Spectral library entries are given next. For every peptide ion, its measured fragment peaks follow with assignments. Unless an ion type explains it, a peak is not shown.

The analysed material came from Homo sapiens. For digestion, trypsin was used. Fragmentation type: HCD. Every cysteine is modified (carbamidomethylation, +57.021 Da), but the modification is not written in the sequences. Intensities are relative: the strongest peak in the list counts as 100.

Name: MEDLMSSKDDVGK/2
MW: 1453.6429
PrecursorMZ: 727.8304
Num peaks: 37
104.054 25 Imm-M
129.103 15 y1-H2O
130.087 4 y1-NH3
147.113 12 y1
186.124 8 y2-H2O
201.124 6 internal DL-CO
204.134 35 y2
229.117 4 internal DL
233.096 29 a2
245.077 6 internal ED
261.091 36 b2
303.203 27 y3
358.163 8 internal EDL
360.161 4 internal DLM
376.118 100 b3
418.230 9 y4
461.207 19 a4
483.731 8 y9++
489.200 19 b4
533.258 9 y5
540.274 13 y10++
597.790 27 y11++
620.244 5 b5
661.353 7 y6
662.310 16 y12++
718.817 6 prec-H2O++
719.317 7 prec-NH3++
748.387 19 y7
835.417 87 y8
948.453 6 y9-H2O
966.457 59 y9
1037.424 6 b9
1079.538 17 y10
1152.453 21 b10
1194.571 33 y11
1251.517 10 b11
1323.611 7 y12
P(correct): 0.99